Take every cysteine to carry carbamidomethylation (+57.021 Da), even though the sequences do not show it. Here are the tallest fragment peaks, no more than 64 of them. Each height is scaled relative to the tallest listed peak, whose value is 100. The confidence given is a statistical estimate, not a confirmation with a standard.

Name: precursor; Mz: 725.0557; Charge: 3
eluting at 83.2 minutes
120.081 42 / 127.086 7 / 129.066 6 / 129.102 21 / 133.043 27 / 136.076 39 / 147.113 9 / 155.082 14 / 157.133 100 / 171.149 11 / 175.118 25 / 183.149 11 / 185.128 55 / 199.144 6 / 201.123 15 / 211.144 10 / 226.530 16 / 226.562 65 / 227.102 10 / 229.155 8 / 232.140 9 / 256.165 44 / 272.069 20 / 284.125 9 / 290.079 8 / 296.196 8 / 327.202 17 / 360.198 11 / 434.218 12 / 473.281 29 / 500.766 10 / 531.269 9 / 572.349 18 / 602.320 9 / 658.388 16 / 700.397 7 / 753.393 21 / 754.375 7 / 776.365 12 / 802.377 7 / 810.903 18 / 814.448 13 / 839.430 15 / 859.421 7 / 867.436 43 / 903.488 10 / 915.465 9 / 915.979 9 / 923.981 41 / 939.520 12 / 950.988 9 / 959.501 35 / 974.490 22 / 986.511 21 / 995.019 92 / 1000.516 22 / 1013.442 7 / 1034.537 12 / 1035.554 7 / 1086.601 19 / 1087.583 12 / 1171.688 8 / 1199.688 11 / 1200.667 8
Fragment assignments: 175.118 [y1]; 232.140 [y2]; 360.198 [y3]; 473.281 [y4]; 572.349 [y5]; 700.397 [y6]; 814.448 [y7]; 974.490 [y8]; 1087.583 [y9]; 753.393 [y12++]; 810.903 [y13++]; 867.436 [y14++]; 923.981 [y15++]; 959.501 [y16++]; 995.019 [y17++]; 185.128 [b2]; 256.165 [b3]; 327.202 [b4]; 939.520 [b9]; 1086.601 [b10]; 1199.688 [b11]; 802.377 [y13-NH3++]; 915.465 [y15-NH3++]; 950.988 [y16-NH3++]; 986.511 [y17-NH3++]; 157.133 [a2]; 1171.688 [a11]; 120.081 [Imm-F]; 133.043 [Imm-C(cam)]
Rank 1: AIAALIDRDFICNQVLQGR
Certainty: 0.50
Other possibilities: ALAALIDRDFICNQVLQGR, probability 0.50
Leucine and isoleucine cannot be told apart here.

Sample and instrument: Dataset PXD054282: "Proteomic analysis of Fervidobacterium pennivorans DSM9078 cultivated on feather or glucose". Source organism: Fervidobacterium pennivorans DSM 9078. Sample details: strain: DSM 9078; genome: CP003260. Peptides were generated by digestion with trypsin. Which instrument? Orbitrap Exploris 480.